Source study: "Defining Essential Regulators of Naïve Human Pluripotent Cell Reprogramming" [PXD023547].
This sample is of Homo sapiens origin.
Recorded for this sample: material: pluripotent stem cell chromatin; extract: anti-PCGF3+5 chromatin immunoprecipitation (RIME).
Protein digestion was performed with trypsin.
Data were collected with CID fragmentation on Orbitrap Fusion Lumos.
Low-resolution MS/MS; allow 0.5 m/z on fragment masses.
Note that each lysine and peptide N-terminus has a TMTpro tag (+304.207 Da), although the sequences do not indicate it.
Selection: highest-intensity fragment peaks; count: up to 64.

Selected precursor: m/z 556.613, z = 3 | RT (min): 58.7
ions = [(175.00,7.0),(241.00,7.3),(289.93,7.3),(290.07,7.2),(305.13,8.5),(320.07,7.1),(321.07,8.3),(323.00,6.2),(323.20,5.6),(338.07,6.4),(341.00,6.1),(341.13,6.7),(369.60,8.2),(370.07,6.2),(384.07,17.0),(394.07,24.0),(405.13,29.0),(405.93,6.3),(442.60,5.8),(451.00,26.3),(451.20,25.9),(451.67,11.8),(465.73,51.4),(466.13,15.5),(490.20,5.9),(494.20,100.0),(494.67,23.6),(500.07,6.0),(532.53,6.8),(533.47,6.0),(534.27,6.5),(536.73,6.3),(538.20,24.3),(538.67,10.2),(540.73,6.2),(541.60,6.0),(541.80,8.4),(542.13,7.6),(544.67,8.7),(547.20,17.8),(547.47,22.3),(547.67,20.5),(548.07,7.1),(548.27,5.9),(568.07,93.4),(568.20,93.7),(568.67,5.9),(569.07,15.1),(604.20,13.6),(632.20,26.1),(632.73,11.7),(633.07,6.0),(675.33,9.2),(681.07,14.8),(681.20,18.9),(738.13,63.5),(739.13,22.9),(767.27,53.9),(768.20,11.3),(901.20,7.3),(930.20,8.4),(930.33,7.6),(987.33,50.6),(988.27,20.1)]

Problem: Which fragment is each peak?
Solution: [(175.00, "y1"), (289.93, "y2"), (341.13, "y5++"), (369.60, "y6++"), (384.07, "b4++"), (405.13, "y3"), (451.00, "y7++"), (465.73, "b5++"), (494.20, "b6++"), (532.53, "y8++"), (541.80, "b7-H2O++"), (568.20, "y4"), (604.20, "b3"), (632.20, "b8++"), (681.20, "y5"), (738.13, "y6"), (739.13, "y6 isotope"), (767.27, "b4"), (768.20, "b4 isotope"), (901.20, "y7"), (930.20, "b5"), (987.33, "b6"), (988.27, "b6 isotope")]

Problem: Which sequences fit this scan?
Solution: ALDYYGLYDDR
Confidence: high, 99%

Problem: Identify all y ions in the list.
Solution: y1, y2, y3, y4, y5, y6, y7 and y8.

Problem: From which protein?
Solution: Putative RNA-binding protein 15B (RBM15B, Q8NDT2), residues 303 to 313.

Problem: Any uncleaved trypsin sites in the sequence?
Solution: Count: 0.